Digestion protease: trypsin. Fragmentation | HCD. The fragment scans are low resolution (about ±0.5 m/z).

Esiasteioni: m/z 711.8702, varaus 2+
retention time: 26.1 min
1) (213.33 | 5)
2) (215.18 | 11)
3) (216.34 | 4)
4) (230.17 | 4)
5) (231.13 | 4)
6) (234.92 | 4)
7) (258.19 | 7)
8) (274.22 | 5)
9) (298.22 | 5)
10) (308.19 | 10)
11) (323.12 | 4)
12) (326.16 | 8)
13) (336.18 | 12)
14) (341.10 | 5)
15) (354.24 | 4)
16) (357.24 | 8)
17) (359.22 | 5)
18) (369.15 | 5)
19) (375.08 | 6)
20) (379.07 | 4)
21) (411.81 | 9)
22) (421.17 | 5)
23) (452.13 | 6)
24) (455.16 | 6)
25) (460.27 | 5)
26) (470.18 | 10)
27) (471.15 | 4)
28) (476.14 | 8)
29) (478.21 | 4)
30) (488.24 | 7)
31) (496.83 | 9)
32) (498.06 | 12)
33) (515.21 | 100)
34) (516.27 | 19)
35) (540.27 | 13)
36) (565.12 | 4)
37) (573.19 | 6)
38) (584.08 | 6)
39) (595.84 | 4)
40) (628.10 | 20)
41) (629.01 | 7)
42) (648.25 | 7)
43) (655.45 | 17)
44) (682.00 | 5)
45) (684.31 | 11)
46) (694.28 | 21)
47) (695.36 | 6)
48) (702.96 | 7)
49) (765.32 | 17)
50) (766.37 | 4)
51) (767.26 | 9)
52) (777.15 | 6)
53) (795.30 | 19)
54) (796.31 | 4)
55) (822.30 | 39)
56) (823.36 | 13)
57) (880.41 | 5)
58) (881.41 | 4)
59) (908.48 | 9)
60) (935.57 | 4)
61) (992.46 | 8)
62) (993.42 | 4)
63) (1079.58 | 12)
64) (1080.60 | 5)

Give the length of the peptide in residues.
13 amino acid residues.

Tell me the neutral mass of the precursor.
First m/z − 1.00728, then × 2: 1421.726 Da.

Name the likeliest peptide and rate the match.
1. ITESGIGHIPQDR [very strong, 99%]

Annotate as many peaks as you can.
215.18 → b2
326.16 → b3-H2O
411.81 → y7²⁺
460.27 → a5
470.18 → b5-H2O
471.15 → b5-H2O isotope
488.24 → b5
496.83 → y9²⁺
498.06 → y4-NH3
515.21 → y4
516.27 → y4 isotope
540.27 → y10²⁺
628.10 → y5
629.01 → y5 isotope
655.45 → y12²⁺
765.32 → y6
766.37 → y6 isotope
767.26 → a8
795.30 → b8
796.31 → b8 isotope
822.30 → y7
823.36 → y7 isotope
880.41 → a9
908.48 → b9
935.57 → y8
992.46 → y9
993.42 → y9 isotope
1079.58 → y10
1080.60 → y10 isotope